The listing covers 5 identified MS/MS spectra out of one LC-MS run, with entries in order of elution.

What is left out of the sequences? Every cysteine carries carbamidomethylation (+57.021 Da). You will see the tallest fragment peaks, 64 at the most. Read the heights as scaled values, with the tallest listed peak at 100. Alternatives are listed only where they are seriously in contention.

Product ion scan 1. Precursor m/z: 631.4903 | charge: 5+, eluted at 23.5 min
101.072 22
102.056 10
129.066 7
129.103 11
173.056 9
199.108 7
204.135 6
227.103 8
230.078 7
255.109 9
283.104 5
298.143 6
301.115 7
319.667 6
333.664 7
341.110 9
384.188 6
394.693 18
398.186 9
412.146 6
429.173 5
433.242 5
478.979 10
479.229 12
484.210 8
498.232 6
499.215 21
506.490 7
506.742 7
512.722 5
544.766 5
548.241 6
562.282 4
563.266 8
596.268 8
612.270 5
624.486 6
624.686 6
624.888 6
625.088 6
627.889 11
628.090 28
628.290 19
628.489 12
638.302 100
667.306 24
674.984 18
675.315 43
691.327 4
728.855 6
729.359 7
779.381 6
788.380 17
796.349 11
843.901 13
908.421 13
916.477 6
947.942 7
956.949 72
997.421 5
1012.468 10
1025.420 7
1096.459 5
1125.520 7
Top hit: QGSKDPAEGDGAQPEETPRDGDKPEETQGK, very likely, 90%
Interpreted peaks: a1 101.072 | immonium E 102.056 | GA internal 129.066 | y1-H2O 129.103 | GD internal 173.056 | TP internal 199.108 | y2 204.135 | PE internal 227.103 | GDG internal 230.078 | b3-H2O 255.109 | b6-H2O++ 298.143 | GDGA internal 301.115 | b7-H2O++ 333.664 | b4-NH3 384.188 | y7++ 394.693 | b8-H2O++ 398.186 | y4 433.242 | b10-H2O++ 484.210 | b5-H2O 498.232 | b5-NH3 499.215 | b11-H2O++ 512.722 | y10++ 544.766 | b12-H2O++ 548.241 | y5 562.282 | b6-NH3 596.268 | b13-H2O++ 612.270 | precursor-H2O^5 627.889 | precursor-NH3^5 628.090 | precursor-NH3^5 iso1 628.290 | precursor-NH3^5 iso2 628.489 | y17+++ 638.302 | b7-NH3 667.306 | y6 691.327 | y13++ 728.855 | y13++ iso1 729.359 | y14++ 779.381 | y7 788.380 | b8-NH3 796.349 | y15++ 843.901 | y16++ 908.421 | y8 916.477 | y17-H2O++ 947.942 | y17++ 956.949 | y18-NH3++ 1012.468 | b11-NH3 1025.420 | b12-NH3 1096.459

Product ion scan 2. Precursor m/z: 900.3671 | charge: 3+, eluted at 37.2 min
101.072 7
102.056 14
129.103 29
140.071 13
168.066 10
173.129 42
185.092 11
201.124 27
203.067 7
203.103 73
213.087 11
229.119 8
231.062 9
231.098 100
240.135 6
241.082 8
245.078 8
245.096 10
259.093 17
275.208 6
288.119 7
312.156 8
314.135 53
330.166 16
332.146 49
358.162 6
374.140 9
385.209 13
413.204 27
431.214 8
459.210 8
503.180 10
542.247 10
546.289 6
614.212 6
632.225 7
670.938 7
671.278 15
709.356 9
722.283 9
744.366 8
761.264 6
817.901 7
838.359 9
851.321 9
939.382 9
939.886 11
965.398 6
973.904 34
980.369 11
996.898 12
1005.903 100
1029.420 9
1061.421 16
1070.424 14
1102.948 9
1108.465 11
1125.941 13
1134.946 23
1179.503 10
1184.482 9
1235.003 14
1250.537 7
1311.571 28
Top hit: TETVEEPM(ox)EEEEAAKEEKEESDD, near certain, 99%
Interpreted peaks: immonium E 102.056 | TV-CO internal 173.129 | TV internal 201.124 | SD internal 203.067 | a2 203.103 | b2-H2O 213.087 | VE internal 229.119 | y2-H2O 231.062 | b2 231.098 | EE-H2O internal 241.082 | PM(ox) internal 245.096 | EE internal 259.093 | ETV-H2O internal 312.156 | b3-H2O 314.135 | ETV internal 330.166 | b3 332.146 | VEE internal 358.162 | EPM(ox) internal 374.140 | b4-H2O 413.204 | b4 431.214 | ETVE internal 459.210 | EEPM(ox) internal 503.180 | b5-H2O 542.247 | PM(ox)EEE internal 632.225 | y6 722.283 | PM(ox)EEEE internal 761.264 | y7 851.321 | y17-CH4SO++ 973.904 | y8 980.369 | y17-H2O++ 996.898 | y17++ 1005.903 | y18-H2O++ 1061.421 | y18++ 1070.424 | y19-CH4SO++ 1102.948 | y9 1108.465 | y19-H2O++ 1125.941 | y19++ 1134.946 | y10 1179.503 | y20++ 1184.482 | y21++ 1235.003 | y11 1250.537

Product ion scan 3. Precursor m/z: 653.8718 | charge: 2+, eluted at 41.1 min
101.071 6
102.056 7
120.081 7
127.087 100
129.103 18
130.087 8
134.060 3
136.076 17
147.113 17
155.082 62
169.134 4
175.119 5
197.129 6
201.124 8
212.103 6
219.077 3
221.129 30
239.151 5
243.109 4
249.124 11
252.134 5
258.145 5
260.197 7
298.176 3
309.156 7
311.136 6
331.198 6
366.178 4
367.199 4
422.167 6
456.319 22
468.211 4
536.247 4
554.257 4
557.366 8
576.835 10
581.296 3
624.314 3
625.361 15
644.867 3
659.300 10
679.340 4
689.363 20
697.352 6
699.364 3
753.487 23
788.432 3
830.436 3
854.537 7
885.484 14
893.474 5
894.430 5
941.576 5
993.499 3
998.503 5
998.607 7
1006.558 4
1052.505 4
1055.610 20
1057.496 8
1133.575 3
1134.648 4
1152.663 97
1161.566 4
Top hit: GPPGGSTPVTPVIK, near certain, 99%
Interpreted peaks: a2 127.087 | y1-H2O 129.103 | y1-NH3 130.087 | y1 147.113 | b2 155.082 | PV-CO internal 169.134 | PV internal 197.129 | VT internal 201.124 | PGG internal 212.103 | b3 252.134 | y2 260.197 | TPV internal 298.176 | b4 309.156 | b5 366.178 | y4 456.319 | b7-H2O 536.247 | b7 554.257 | y5 557.366 | y12++ 576.835 | y13++ 625.361 | precursor-H2O++ 644.867 | y7 753.487 | y8 854.537 | y9 941.576 | y11 1055.610 | y12-H2O 1134.648 | y12 1152.663

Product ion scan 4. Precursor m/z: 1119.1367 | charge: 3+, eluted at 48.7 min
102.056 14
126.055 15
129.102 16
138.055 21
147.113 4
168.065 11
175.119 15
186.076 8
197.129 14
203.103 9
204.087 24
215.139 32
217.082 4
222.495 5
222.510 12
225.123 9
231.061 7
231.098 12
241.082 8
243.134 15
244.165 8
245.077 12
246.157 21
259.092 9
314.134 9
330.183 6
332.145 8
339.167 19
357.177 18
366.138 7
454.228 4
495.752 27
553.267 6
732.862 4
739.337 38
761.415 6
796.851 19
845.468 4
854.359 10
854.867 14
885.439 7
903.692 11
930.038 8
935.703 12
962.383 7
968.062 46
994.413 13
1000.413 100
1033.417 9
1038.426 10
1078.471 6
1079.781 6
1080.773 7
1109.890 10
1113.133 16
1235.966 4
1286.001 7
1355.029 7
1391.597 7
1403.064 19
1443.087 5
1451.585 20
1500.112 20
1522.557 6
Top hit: EINPPPHTMEEEEDDDWGEDTTEEAQRR, very likely, 90%
Interpreted peaks: a1 102.056 | y1 175.119 | a2 215.139 | b2-H2O 225.123 | b2 243.134 | TTE-H2O internal 314.134 | y5++ 330.183 | TTE internal 332.145 | b3-H2O 339.167 | b3 357.177 | b4 454.228 | y8++ 495.752 | y9++ 553.267 | y12++ 739.337 | y13++ 796.851 | y14++ 854.359 | y14++ iso1 854.867 | y25+++ 1000.413 | y26+++ 1038.426 | precursor-H2O+++ 1113.133 | y21++ 1286.001 | y23++ 1403.064 | y24-NH3++ 1443.087 | y24++ 1451.585 | y25++ 1500.112

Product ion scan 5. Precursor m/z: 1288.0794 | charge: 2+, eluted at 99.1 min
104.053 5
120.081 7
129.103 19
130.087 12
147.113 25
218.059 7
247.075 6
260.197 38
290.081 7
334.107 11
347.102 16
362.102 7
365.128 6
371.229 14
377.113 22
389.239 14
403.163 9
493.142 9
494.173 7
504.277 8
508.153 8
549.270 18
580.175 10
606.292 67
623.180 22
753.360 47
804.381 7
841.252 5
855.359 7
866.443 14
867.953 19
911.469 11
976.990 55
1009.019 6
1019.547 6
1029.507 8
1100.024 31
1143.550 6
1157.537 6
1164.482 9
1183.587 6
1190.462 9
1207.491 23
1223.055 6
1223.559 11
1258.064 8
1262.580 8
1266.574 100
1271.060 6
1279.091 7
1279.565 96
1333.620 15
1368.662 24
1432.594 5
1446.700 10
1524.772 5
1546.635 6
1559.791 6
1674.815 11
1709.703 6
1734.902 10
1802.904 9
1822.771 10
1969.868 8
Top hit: (carb)-SMDMDMSPLRPQNYLFGCELK, near certain, 99%
Interpreted peaks: immonium M 104.053 | immonium F 120.081 | y1-H2O 129.103 | y1-NH3 130.087 | y1 147.113 | GC internal 218.059 | MD internal 247.075 | y2 260.197 | CE internal 290.081 | DMS internal 334.107 | GCE internal 347.102 | DMD internal 362.102 | FGC internal 365.128 | y3-H2O 371.229 | b3 377.113 | y3 389.239 | CEL internal 403.163 | MDMD internal 493.142 | FGCE internal 494.173 | b4 508.153 | y4 549.270 | y5 606.292 | b5 623.180 | y6 753.360 | b7 841.252 | b14++ 855.359 | y7 866.443 | y14++ 867.953 | y15++ 911.469 | y16++ 976.990 | y8 1029.507 | y18++ 1100.024 | y9 1143.550 | y19++ 1157.537 | b10-NH3 1190.462 | b10 1207.491 | y20++ 1223.055 | y20++ iso1 1223.559 | precursor-NH3++ 1279.565 | y11 1368.662 | b12 1432.594 | y12 1524.772 | b13 1546.635 | b14 1709.703 | y14 1734.902 | b16 1969.868

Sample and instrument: The material is from Homo sapiens. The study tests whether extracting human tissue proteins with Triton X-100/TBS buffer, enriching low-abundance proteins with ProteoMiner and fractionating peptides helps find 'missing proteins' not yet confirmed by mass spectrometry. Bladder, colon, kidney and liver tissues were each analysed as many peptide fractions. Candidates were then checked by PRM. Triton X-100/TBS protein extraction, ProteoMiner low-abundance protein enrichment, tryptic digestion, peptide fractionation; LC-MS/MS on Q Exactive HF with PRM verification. Experimental condition: material: bladder tissue; method: LC-MS/MS, Q Exactive HF. Fragmentation: HCD.